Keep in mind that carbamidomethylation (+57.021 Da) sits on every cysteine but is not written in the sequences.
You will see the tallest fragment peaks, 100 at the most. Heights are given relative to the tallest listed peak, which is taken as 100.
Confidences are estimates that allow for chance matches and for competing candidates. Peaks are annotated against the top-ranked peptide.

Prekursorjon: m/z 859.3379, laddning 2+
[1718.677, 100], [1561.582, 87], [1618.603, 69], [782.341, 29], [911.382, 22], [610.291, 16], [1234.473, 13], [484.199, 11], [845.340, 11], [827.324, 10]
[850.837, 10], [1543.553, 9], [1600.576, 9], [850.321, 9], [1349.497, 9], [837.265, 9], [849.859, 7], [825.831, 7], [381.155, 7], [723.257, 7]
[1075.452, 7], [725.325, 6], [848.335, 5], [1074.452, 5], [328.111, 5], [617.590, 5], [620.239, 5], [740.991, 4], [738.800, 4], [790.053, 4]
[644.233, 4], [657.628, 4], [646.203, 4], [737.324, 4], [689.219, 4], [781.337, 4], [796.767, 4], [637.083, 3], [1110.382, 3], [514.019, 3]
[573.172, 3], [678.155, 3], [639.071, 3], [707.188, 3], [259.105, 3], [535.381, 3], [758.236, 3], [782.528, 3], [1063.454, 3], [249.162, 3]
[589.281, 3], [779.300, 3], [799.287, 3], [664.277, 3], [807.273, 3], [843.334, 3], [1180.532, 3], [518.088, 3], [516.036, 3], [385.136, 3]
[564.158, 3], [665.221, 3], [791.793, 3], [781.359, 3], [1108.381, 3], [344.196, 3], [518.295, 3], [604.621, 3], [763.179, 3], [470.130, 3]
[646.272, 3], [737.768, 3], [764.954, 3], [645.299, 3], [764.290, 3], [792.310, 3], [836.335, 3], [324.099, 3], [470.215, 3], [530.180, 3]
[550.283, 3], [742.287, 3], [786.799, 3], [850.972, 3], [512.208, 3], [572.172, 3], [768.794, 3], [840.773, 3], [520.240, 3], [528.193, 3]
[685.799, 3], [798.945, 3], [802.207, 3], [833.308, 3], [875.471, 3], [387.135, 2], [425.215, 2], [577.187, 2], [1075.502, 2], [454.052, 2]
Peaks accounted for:
324.099 internal CY
328.111 internal PDD
385.136 internal GPDD
425.215 y3
484.199 b5
610.291 y5
644.233 b6
725.325 y6
782.341 y7
850.321 precursor-H2O(2+)
850.837 precursor-NH3(2+)
911.382 y8
1074.452 y9
1075.452 y9 isotope
1108.381 b10
1234.473 y10
1349.497 y11
1543.553 b14
1561.582 y13
1600.576 y14-H2O
1618.603 y14
Hits:
- VGPDDCYEGDGQSYR (99%)
Mods: only the fixed ones | Calculated mass: 1716.6686 Da | Precursor mass error: -4.3 ppm | Matched intensity: 47% | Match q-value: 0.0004 | Order not fixed by the main ion series: P3-D4, G11-Q12, S13-Y14

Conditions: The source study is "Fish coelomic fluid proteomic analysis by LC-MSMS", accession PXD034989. Cleavage enzyme: trypsin. For these measurements the instrument was timsTOF Pro.